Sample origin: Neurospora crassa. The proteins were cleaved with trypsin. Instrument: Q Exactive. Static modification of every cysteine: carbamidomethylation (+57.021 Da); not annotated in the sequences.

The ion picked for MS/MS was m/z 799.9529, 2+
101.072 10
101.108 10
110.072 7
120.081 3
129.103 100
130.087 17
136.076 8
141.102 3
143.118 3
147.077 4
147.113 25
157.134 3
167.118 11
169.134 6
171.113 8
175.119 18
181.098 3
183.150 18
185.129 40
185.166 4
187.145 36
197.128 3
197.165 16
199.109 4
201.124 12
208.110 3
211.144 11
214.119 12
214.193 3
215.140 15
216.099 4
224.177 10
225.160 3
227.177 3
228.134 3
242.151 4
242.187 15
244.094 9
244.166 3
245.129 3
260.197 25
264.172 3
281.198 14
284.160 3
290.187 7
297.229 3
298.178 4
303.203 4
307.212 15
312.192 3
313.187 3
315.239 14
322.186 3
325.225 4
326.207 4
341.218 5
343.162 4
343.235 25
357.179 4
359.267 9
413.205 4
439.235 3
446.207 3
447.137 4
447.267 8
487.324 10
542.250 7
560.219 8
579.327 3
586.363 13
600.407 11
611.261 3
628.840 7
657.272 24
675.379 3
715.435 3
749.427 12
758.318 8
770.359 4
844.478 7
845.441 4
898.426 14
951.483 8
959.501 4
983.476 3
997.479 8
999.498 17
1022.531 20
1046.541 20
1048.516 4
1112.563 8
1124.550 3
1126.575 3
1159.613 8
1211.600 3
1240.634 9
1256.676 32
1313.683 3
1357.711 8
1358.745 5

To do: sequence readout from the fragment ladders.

The 2+ precursor ion, m/z 799.9529, has neutral mass 1597.891 Da.

Stepping through the y ions from the C-terminus, beginning from water plus a proton (19.018):
y1 147.113: +128.095 = K
y2 260.197: +113.084 = L/I
y3 359.267: +99.070 = V
y4 487.324: +128.057 = Q
y5 600.407: +113.083 = L/I
y6 715.435: +115.028 = D
y7 844.478: +129.043 = E
y8 959.501: +115.023 = D
y9 1046.541: +87.040 = S
y10 1159.613: +113.072 = L/I
y11 1256.676: +97.063 = P
y12 1357.711: +101.035 = T
Taking the last y ion from MH+ leaves 241.19 = a gap (could be K + L/I, in either order)

b ions, from the N-terminus, starting at a proton (1.007):
b2 242.187: +241.180 = a gap (could be K + L/I, in either order)
b3 343.235: +101.048 = T
b? 999.498: +656.263 = a gap of unknown composition
b? 1240.634: +241.136 = a gap (could be L/I + Q, in either order)
Remainder from the last b ion to MH+ minus water: 340.25 = a gap of unknown composition

Sequence with mass gaps: (241.180 Da)TPLSDEDLQVLK. L = Leu or Ile.

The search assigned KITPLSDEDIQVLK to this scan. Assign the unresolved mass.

- KI: calculated 241.179, observed 241.180
Total: 1597.893 Da calculated, 1597.891 Da from the precursor.

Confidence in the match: near certain
Ion assignments: 101.07 [Imm-Q], 101.11 [a1], 129.10 [y1-H2O], 130.09 [y1-NH3], 147.11 [y1], 214.19 [a2], 224.18 [b2-H2O], 225.16 [b2-NH3], 242.19 [b2], 260.20 [y2], 298.18 [internal-PLS], 312.19 [internal-ITP], 315.24 [a3], 325.23 [b3-H2O], 326.21 [b3-NH3], 341.22 [internal-IQV], 343.24 [b3], 357.18 [internal-DIQ], 359.27 [y3], 413.21 [internal-PLSD], 447.14 [internal-SDED], 487.32 [y4], 542.25 [internal-PLSDE], 600.41 [y5], 628.84 [y11++], 657.27 [internal-PLSDED], 715.44 [y6], 844.48 [y7], 959.50 [y8], 999.50 [b9], 1046.54 [y9], 1159.61 [y10], 1240.63 [b11], 1256.68 [y11], 1357.71 [y12]